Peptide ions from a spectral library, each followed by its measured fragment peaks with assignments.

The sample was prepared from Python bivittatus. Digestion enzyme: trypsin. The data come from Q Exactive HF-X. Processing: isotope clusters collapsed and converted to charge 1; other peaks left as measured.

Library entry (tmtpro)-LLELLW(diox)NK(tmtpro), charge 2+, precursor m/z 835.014
[1669.018, 1.00](precursor) [1512.897, 0.89] [1507.881, 0.49] [418.299, 0.40](b1) [660.425, 0.32](b3) [773.509, 0.25](b4) [305.214, 0.21](whole tag) [783.431, 0.19](y3) [451.320, 0.18](y1) [531.383, 0.18](b2)
[886.593, 0.17](b5) [896.516, 0.16](y4) [1251.728, 0.16](y7) [230.170, 0.16] [390.303, 0.15](a1) [1009.599, 0.15](y5) [1495.875, 0.14] [766.405, 0.12](y3-NH3) [565.363, 0.12](y2) [1104.661, 0.10](b6)
[1651.001, 0.09] [1138.643, 0.09](y6) [903.620, 0.07] [1490.858, 0.07] [388.288, 0.06] [233.180, 0.06] [1439.853, 0.06] [1218.707, 0.06](b7) [1364.808, 0.06] [1236.720, 0.05]
[1219.691, 0.05] [120.081, 0.04] [749.414, 0.04] [745.515, 0.03](a4) [1076.665, 0.03](a6) [632.429, 0.03](a3) [693.446, 0.03] [1436.844, 0.03] [232.177, 0.03] [110.072, 0.03]
[975.582, 0.03] [863.503, 0.02] [323.225, 0.02] [173.150, 0.02] [1089.667, 0.02] [580.364, 0.02] [179.170, 0.02] [176.160, 0.02] [248.194, 0.02] [652.363, 0.02]
[862.495, 0.02] [243.134, 0.02](internal LE) [175.119, 0.02] [356.218, 0.02](internal LEL) [858.600, 0.01](a5) [1233.717, 0.01](y7-H2O) [136.076, 0.01] [806.530, 0.01] [503.388, 0.01](a2) [417.295, 0.01]
[548.337, 0.01](y2-NH3) [854.481, 0.01] [174.055, 0.01] [1120.631, 0.01](y6-H2O)
ID confidence: fairly high

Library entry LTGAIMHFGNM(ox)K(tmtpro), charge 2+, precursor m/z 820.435
[705.422, 1.00](y4-CH4SO) [852.490, 0.98](y5-CH4SO) [989.549, 0.92](y6-CH4SO) [343.197, 0.79](b4) [1575.863, 0.60] [1053.547, 0.55](y6) [110.072, 0.49](Imm-H) [1420.745, 0.48] [1120.589, 0.45](y7-CH4SO) [724.381, 0.44](b7)
[769.420, 0.44](y4) [315.203, 0.41](a4) [696.387, 0.38](a7) [916.489, 0.38](y5) [451.320, 0.36](y1) [269.107, 0.35] [534.357, 0.27](y2-CH4SO) [871.450, 0.26](b8) [1639.862, 0.26](precursor) [254.150, 0.25](b3-H2O)
[1184.586, 0.24](y7) [230.113, 0.24](internal TGA) [285.134, 0.23] [456.281, 0.21](b5) [474.238, 0.21] [230.170, 0.19] [428.287, 0.19](a5) [1415.727, 0.18] [305.214, 0.17](whole tag) [276.216, 0.17]
[648.401, 0.17](y3-CH4SO) [843.455, 0.17](a8) [272.160, 0.16](b3) [611.298, 0.16] [1483.738, 0.16] [1361.733, 0.14](y10-CH4SO) [257.140, 0.14] [1557.847, 0.13] [416.175, 0.13](internal MHF) [1402.721, 0.12]
[388.288, 0.11] [758.365, 0.11] [325.187, 0.11](b4-H2O) [381.213, 0.11] [1042.514, 0.11](b10) [382.191, 0.11](internal IMH) [241.112, 0.11] [215.139, 0.11](b2) [242.150, 0.10](internal GAI) [348.257, 0.10]
[587.322, 0.10](b6) [928.473, 0.10](b9) [1462.780, 0.09](y11-CH4SO) [1233.675, 0.09](y8-CH4SO) [598.356, 0.08](y2) [438.271, 0.08](b5-H2O) [376.288, 0.08] [569.312, 0.07](b6-H2O) [411.260, 0.07] [456.228, 0.07]
[972.522, 0.07] [548.319, 0.07] [1478.721, 0.07] [1297.672, 0.07](y8)
ID confidence: high

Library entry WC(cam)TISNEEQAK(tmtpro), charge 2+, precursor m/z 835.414
[451.320, 1.00](y1) [1109.576, 0.81](y7) [522.357, 0.80](y2) [159.092, 0.61](Imm-W) [357.156, 0.55] [347.117, 0.52](b2) [779.458, 0.50](y4) [650.416, 0.46](y3) [430.154, 0.35](b3-H2O) [448.165, 0.29](b3)
[1022.544, 0.28](y6) [908.501, 0.28](y5) [319.122, 0.22](a2) [1323.708, 0.19](y9) [633.389, 0.19](y3-NH3) [230.170, 0.18] [1222.661, 0.16](y8) [204.113, 0.15] [339.145, 0.15] [305.215, 0.15](whole tag)
[761.447, 0.14](y4-H2O) [818.460, 0.13] [1092.553, 0.12](y7-NH3) [890.488, 0.11](y5-H2O) [388.288, 0.11] [256.108, 0.11] [233.180, 0.10] [817.476, 0.10] [340.129, 0.10] [302.096, 0.10]
[170.060, 0.09] [330.091, 0.09] [322.118, 0.09] [637.421, 0.09] [247.090, 0.09] [228.113, 0.09] [1508.815, 0.09] [187.144, 0.09](internal TI-CO) [175.119, 0.08] [262.086, 0.08](internal C(cam)T)
[323.225, 0.08] [244.075, 0.07](internal C(cam)T-H2O) [1091.567, 0.07](y7-H2O) [331.125, 0.07](internal SNE) [791.460, 0.07] [1005.517, 0.06](y6-NH3) [202.082, 0.06](internal SN) [1514.838, 0.06] [156.081, 0.06] [1511.831, 0.06]
[833.542, 0.06] [543.239, 0.05](b4-H2O) [1651.937, 0.05] [1032.526, 0.05] [215.139, 0.05](internal TI) [632.406, 0.05](y3-H2O) [375.170, 0.05](internal C(cam)TI) [110.072, 0.04] [404.138, 0.04] [169.134, 0.04]
[460.167, 0.04](internal SNEE) [444.190, 0.04] [232.177, 0.04] [171.076, 0.04]
ID confidence: high

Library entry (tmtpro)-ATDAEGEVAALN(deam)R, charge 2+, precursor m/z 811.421
[1621.834, 1.00](precursor) [1464.711, 0.57] [1460.697, 0.35] [175.119, 0.26](y1) [1030.517, 0.24](y10) [978.470, 0.11](b7) [592.327, 0.10](b3) [830.437, 0.10](y8) [376.252, 0.08](b1) [644.373, 0.07](y6)
[1246.591, 0.07](y12) [792.406, 0.06](b5) [1490.700, 0.06] [230.170, 0.05] [1077.538, 0.05](b8) [1447.707, 0.05] [1443.677, 0.05] [747.458, 0.04] [305.214, 0.04](whole tag) [1603.824, 0.04]
[1019.618, 0.04] [1291.600, 0.04] [323.225, 0.04] [849.428, 0.04](b6) [419.258, 0.04] [1392.672, 0.03] [990.537, 0.03] [1449.693, 0.03] [663.364, 0.03](b4) [1145.544, 0.03](y11)
[1148.577, 0.03](b9) [348.257, 0.03](a1) [233.180, 0.03] [1317.628, 0.02] [583.324, 0.02] [545.305, 0.02](y5) [273.119, 0.02](y2-NH3) [1219.614, 0.02](b10) [1389.662, 0.02] [474.267, 0.02](y4)
[386.203, 0.02](y3-NH3) [959.479, 0.02](y9) [187.071, 0.02] [158.092, 0.02](y1-NH3) [477.299, 0.02](b2) [110.072, 0.02] [1446.689, 0.01] [712.366, 0.01] [116.071, 0.01] [1286.584, 0.01]
[290.146, 0.01](y2) [433.273, 0.01] [112.087, 0.01](Imm-R-NH3) [232.177, 0.01] [451.320, 0.01] [1420.688, 0.01] [403.230, 0.01](y3) [555.330, 0.01]
ID confidence: high

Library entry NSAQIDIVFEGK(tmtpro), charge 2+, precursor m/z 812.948
[784.453, 1.00](y4) [508.342, 0.78](y2) [883.522, 0.64](y5) [202.082, 0.54](b2) [637.385, 0.44](y3) [273.119, 0.40](b3) [401.178, 0.38](b4) [451.320, 0.36](y1) [1111.633, 0.31](y7) [323.225, 0.29]
[230.170, 0.24] [305.215, 0.22](whole tag) [200.103, 0.18](internal AQ) [996.606, 0.18](y6) [357.177, 0.17](internal QID) [629.290, 0.15](b6) [120.081, 0.14](Imm-F) [1224.718, 0.13](y8) [290.146, 0.13] [110.072, 0.13]
[384.152, 0.12](b4-NH3) [255.109, 0.12](b3-H2O) [233.180, 0.11] [722.438, 0.11] [174.087, 0.10](a2) [514.262, 0.09](b5) [388.288, 0.09] [287.135, 0.09](internal SAQ) [256.093, 0.08](b3-NH3) [1560.884, 0.08]
[619.373, 0.08](y3-H2O) [340.150, 0.08] [229.118, 0.07](internal ID) [418.298, 0.07] [352.198, 0.07] [383.168, 0.07](b4-H2O) [604.363, 0.07] [339.167, 0.07] [428.214, 0.07](internal AQID) [175.119, 0.07]
[214.155, 0.06](internal QI-CO) [209.304, 0.06] [497.235, 0.06](b5-NH3) [245.124, 0.06](a3) [232.177, 0.06] [197.129, 0.06] [612.261, 0.06](b6-NH3) [297.120, 0.05] [242.150, 0.05](internal QI) [742.376, 0.05](b7)
[469.241, 0.05] [136.076, 0.05] [342.202, 0.05](internal IDI) [159.077, 0.05](internal SA) [1000.509, 0.05] [184.072, 0.05](b2-H2O) [420.243, 0.05] [611.279, 0.05](b6-H2O) [201.123, 0.04](internal ID-CO) [169.097, 0.04]
[376.251, 0.04] [489.334, 0.04] [225.124, 0.04] [390.304, 0.04]
ID confidence: high